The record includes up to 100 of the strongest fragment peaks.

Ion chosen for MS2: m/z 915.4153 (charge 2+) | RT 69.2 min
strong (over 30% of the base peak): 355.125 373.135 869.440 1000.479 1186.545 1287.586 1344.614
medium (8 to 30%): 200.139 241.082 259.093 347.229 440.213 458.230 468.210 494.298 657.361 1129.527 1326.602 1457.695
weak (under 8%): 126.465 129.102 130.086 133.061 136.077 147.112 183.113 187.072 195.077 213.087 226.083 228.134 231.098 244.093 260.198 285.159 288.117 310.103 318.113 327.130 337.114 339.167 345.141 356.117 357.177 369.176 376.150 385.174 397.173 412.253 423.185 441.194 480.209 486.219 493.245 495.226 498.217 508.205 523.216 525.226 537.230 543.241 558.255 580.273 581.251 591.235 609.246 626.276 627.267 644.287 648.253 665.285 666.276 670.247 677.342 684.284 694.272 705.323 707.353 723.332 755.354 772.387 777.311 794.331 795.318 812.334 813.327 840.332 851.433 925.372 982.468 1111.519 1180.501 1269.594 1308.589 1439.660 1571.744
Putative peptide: EENLGTGEMPDYFSLK
Reliability: secure
Modified residues: none
Precursor mass error: -1.6 ppm
Explained intensity: 86%
Backbone bonds with an ion: 14 of 15
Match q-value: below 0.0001
Species: Sordaria macrospora
Neutral mass: 1828.816 Da
Fragment matches:
m/z 129.10: y1-18
m/z 130.09: y1-17
m/z 136.08: imm. Y
m/z 147.11: y1
m/z 187.07: internal GE
m/z 200.14: internal NL-28
m/z 213.09: internal PD
m/z 226.08: internal EN-18
m/z 228.13: internal NL
m/z 231.10: a2
m/z 241.08: b2-18
m/z 244.09: internal EN
m/z 259.09: b2
m/z 260.20: y2
m/z 288.12: internal TGE
m/z 318.11: internal GEM
m/z 339.17: internal ENL-18
m/z 345.14: a3
m/z 347.23: y3
m/z 355.13: b3-18
m/z 357.18: internal ENL
m/z 373.14: b3
m/z 376.15: internal PDY
m/z 468.21: b4-18
m/z 486.22: b4
m/z 494.30: y4
m/z 523.22: internal PDYF
m/z 525.23: b5-18
m/z 543.24: b5
m/z 626.28: b6-18
m/z 627.27: b6-17
m/z 644.29: b6
m/z 657.36: y5
m/z 684.28: b7-17
m/z 723.33: internal PDYFSL
m/z 755.35: y6-17
m/z 772.39: y6
m/z 812.33: b8-18
m/z 813.33: b8-17
m/z 851.43: y7-18
m/z 869.44: y7
m/z 982.47: y8-18
m/z 1000.48: y8
m/z 1111.52: y9-18
m/z 1129.53: y9
m/z 1186.55: y10
m/z 1269.59: y11-18
m/z 1287.59: y11
m/z 1326.60: y12-18
m/z 1344.61: y12
m/z 1457.70: y13
m/z 1571.74: y14

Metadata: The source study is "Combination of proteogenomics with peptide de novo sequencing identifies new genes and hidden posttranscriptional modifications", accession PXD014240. Source species: Sordaria macrospora. Recorded for this sample: strain: R19027 (wild type); genotype: wild type; genome: PRJNA391581; material: mycelium; time: 7 days; medium: BMM liquid medium; method: trypsin digestion, pH 8. The peptides come from proteins digested with trypsin.